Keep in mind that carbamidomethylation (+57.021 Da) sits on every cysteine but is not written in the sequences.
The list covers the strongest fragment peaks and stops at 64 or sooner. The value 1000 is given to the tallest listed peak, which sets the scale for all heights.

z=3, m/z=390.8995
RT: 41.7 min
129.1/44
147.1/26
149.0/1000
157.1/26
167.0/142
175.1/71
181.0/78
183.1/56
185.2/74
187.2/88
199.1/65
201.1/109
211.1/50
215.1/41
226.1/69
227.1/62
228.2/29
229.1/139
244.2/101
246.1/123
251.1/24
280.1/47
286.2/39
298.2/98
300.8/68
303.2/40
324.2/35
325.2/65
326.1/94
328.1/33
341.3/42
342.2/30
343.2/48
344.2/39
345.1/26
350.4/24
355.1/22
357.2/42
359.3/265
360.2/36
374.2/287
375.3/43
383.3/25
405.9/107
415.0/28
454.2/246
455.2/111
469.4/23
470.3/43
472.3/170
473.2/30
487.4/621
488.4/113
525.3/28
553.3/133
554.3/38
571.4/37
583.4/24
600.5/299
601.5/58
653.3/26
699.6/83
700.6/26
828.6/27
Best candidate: QDVEVILARK, 99%
Mods: none
Chemical formula: C51H91N15O16
Precursor mass error: -0.1 ppm
Bond coverage: 7 of 9
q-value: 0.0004
Observed mass: 1169.677 Da
Marked peaks:
ion	m/z
y1-18	129.1
y1	147.1
y5^3	201.1
b2 or y4^2	244.2
y5^2	300.8
y2	303.2
b3-18	325.2
b3-17	326.1
b3	343.2
y6^2	350.4
y3	374.2
y3 M+1	375.3
y7-18^2	405.9
y7^2	415.0
b4-18	454.2
y4-18	469.4
y4-17	470.3
b4	472.3
b4 M+1	473.2
y4	487.4
y4 M+1	488.4
b5-18	553.3
b5	571.4
y5	600.5
y5 M+1	601.5
y6	699.6
y6 M+1	700.6
y7	828.6

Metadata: The study covers Rhizobium sp. Leaf68 and Sphingomonas sp. Leaf257. Proteins were digested with trypsin. Measured on Orbitrap Fusion (HCD). Fragment m/z values are accurate only to about 0.5.